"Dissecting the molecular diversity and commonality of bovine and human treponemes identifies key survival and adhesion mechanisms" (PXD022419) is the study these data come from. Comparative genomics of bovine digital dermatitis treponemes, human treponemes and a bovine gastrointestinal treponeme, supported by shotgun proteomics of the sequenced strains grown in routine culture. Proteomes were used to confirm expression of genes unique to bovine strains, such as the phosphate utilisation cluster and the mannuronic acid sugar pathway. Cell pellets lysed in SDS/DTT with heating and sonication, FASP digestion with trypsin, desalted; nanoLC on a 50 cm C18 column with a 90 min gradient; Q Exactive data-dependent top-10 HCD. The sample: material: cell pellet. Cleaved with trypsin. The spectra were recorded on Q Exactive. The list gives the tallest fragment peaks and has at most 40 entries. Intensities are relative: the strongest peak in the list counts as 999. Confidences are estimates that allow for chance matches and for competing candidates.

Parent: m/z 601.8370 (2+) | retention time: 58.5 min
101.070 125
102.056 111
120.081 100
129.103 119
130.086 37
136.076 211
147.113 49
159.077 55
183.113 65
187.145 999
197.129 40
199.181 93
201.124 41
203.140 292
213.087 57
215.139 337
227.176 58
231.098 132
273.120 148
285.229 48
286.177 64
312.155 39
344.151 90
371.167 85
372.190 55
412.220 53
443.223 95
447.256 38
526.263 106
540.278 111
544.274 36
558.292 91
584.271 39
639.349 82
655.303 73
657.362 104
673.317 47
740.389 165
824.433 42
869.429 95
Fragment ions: 101.070 (imm Q) | 102.056 (imm E) | 159.077 (AS internal) | 183.113 (VT-18 internal) | 187.145 (a2) | 197.129 (b2-18) | 199.181 (IL-28 internal) | 201.124 (VT internal) | 203.140 (y2) | 213.087 (TE-18 internal) | 215.139 (b2) | 227.176 (IL internal) | 231.098 (TE internal) | 273.120 (SGQ internal) | 286.177 (b3) | 372.190 (SGQV internal) | 412.220 (b5-18) | 540.278 (b6-18) | 558.292 (b6) | 639.349 (b7-18) | 657.362 (b7) | 740.389 (b8-18) | 869.429 (b9-18)
Best match: TIASGQVTEILA, probability 0.90
Monoisotopic mass: 1201.6554 Da; Bond coverage: 5 of 11; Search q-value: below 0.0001